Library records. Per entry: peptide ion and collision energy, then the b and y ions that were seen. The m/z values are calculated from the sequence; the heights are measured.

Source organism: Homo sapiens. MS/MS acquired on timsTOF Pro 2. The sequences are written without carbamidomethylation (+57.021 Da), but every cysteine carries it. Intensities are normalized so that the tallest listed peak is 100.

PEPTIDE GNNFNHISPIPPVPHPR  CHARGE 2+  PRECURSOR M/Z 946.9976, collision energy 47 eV
506.283 74 y4
547.226 41 b5
605.352 100 y5
684.285 40 b6
797.369 62 b7
799.457 79 y7
884.401 66 b8
1009.594 44 y9
1094.538 81 b10
1096.626 60 y10
1209.710 86 y11
1387.712 69 b13

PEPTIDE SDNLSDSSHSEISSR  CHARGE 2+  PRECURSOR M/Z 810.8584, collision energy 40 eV
262.151 61 y2
430.193 66 b4
462.267 63 y4
517.225 26 b5
678.342 100 y6
815.401 46 y7
902.433 42 y8
943.375 29 b9
989.465 36 y9
1104.492 34 y10
1191.524 30 y11
1304.608 46 y12

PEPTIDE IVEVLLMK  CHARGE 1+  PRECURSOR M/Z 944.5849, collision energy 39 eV
342.202 34 b3
391.237 45 y3
441.271 64 b4
504.321 69 y4
554.355 55 b5
603.390 42 y5
667.439 100 b6
732.432 32 y6
798.479 90 b7
831.501 34 y7

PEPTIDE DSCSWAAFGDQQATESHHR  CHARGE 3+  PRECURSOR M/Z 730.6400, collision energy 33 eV
449.237 47 y3
450.129 32 b4
536.269 19 y4
547.260 37 y9^2
604.774 45 y10^2
633.284 49 y11^2
665.311 16 y5
706.819 100 y12^2
707.245 54 b6
742.337 27 y13^2
766.359 24 y6
777.856 32 y14^2
837.396 31 y7
870.896 33 y15^2
914.411 49 y16^2
925.351 8 b8
965.455 21 y8
994.427 35 y17^2
1265.562 15 y11

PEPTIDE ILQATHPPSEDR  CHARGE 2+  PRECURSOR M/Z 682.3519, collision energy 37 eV
419.188 74 y3
527.319 76 b5
603.273 88 y5
664.378 79 b6
700.326 46 y6
837.385 54 y7
938.433 46 y8
1009.470 97 y9
1137.528 100 y10

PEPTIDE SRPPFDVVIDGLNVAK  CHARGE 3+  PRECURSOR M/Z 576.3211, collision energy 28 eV
400.208 68 b7^2
415.243 76 y8^2
449.743 57 b8^2
544.345 40 y5
585.314 21 b5
601.367 36 y6
700.341 94 b6
716.394 52 y7
799.410 100 b7
829.478 71 y8
898.478 28 b8
928.546 51 y9

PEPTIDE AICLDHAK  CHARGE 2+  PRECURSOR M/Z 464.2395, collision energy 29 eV
345.159 27 b3
355.209 21 y3
470.236 24 y4
583.320 25 y5
710.329 21 b6
743.350 100 y6
856.435 34 y7

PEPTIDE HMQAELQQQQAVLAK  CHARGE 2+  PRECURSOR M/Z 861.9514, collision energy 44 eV
269.107 71 b2
331.234 50 y3
468.202 42 b4
597.245 100 b5
629.398 40 y6
710.329 65 b6
757.457 45 y7
838.388 41 b7
885.515 47 y8
966.446 29 b8
1013.574 24 y9
1094.505 41 b9
1126.658 43 y10
1222.563 53 b10
1255.700 49 y11
1293.600 31 b11
1454.796 17 y13
1585.837 38 y14

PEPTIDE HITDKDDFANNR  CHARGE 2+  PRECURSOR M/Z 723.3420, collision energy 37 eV
251.150 100 b2
595.320 73 b5
621.310 75 y5
710.347 64 b6
736.337 56 y6
825.374 67 b7
851.364 66 y7
979.459 66 y8
1094.486 17 y9
1195.534 42 y10